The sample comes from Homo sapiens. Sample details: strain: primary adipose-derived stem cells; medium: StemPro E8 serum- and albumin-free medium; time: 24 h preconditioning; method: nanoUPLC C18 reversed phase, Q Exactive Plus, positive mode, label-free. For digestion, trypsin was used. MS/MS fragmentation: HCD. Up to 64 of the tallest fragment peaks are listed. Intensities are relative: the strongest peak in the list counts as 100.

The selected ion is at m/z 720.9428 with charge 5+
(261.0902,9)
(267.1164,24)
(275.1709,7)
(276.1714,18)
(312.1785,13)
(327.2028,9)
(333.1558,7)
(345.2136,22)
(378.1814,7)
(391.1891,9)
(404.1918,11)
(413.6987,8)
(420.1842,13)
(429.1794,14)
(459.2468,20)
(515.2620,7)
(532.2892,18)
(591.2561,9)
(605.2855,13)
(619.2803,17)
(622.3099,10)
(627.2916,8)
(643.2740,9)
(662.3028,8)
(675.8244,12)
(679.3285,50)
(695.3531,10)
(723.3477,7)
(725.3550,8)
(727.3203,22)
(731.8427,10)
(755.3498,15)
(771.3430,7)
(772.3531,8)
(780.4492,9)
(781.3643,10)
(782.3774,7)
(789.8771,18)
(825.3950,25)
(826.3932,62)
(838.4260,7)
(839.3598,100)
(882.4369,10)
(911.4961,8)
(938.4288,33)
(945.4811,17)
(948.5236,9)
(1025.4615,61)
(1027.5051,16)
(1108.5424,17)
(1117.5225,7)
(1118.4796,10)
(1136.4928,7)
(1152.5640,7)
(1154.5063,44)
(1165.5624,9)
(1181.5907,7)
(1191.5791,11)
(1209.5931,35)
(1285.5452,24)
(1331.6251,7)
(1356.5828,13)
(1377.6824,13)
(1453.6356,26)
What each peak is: 312.18 -> y2 +HR | 459.25 -> y3 +F | 622.31 -> y4 +Y | 679.33 -> y5 +G | 839.36 -> y6 +C[Carbamidomethyl] | 420.18 -> y6^2 | 938.43 -> y7 +V | 1025.46 -> y8 +S | 1154.51 -> y9 +E | 1285.55 -> y10 +M | 643.27 -> y10^2 | 1356.58 -> y11 +A | 1453.64 -> y12 +P | 727.32 -> y12^2 | 1331.63 -> y23^2 | 627.29 -> b5 | 755.35 -> b6 +Q | 378.18 -> b6^2 | 826.39 -> b7 +A | 413.70 -> b7^2 | 605.29 -> y4-NH3 | 662.30 -> y5-NH3 | 1136.49 -> y9-H2O | 267.12 -> a2 | 261.09 -> int ME | 333.16 -> int GFQ | 404.19 -> int GFQA | 429.18 -> int PAME | 532.29 -> int DIRF
Candidate sequences:
1. MYKGFQALGDAADIRFVYTPAMESVC[Carbamidomethyl]GYFHR: firm
Modifications: carbamidomethylation on C26; Elemental formula: C163H238N42O45S3; Matched intensity: 61%; Cleavages seen: 15 of 30; Protein: Metalloproteinase inhibitor 1 (TIMP1, P01033); Location: 68-98; Species: Homo sapiens